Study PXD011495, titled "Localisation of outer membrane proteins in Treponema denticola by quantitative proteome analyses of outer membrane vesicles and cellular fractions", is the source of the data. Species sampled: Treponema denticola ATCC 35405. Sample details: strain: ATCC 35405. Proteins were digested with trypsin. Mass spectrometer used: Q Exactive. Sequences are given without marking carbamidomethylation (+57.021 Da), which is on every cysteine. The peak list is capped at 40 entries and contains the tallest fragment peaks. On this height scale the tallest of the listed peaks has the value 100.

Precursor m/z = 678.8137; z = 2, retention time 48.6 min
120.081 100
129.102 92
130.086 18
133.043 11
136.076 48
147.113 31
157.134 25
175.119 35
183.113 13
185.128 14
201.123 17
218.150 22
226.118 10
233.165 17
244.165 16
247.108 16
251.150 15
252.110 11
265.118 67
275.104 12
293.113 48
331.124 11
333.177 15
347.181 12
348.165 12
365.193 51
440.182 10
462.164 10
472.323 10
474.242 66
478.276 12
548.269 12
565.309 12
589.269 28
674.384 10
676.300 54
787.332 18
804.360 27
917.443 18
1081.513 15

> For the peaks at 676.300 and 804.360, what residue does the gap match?
The gap comes to 128.060. The residue that fits is glutamine (Q), residue mass 128.059.

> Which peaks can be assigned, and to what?
m/z 175.119: y1 +R
m/z 474.242: y5
m/z 589.269: y6 +N[+0.9840]
m/z 676.300: y7 +S
m/z 804.360: y8 +Q
m/z 917.443: y9 +L
m/z 293.113: b2 +EY
m/z 440.182: b3 +F
m/z 787.332: y8-NH3
m/z 275.104: b2-H2O
m/z 265.118: a2
m/z 331.124: int QSN[+0.9840]
m/z 120.081: F immonium
m/z 136.076: Y immonium

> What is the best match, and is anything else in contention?
1) EYFLQSN[+0.9840]GNAGR [99%]

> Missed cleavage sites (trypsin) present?
Count: 0.

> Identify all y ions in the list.
y1, y5, y6, y7, y8 and y9.

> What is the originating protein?
Cysteine desulfurase (TDE_2052, Q73L14), residues 36 to 47.

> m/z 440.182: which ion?
m/z 440.182 represents b3, namely the first 3 residues (EYF), charge 1+.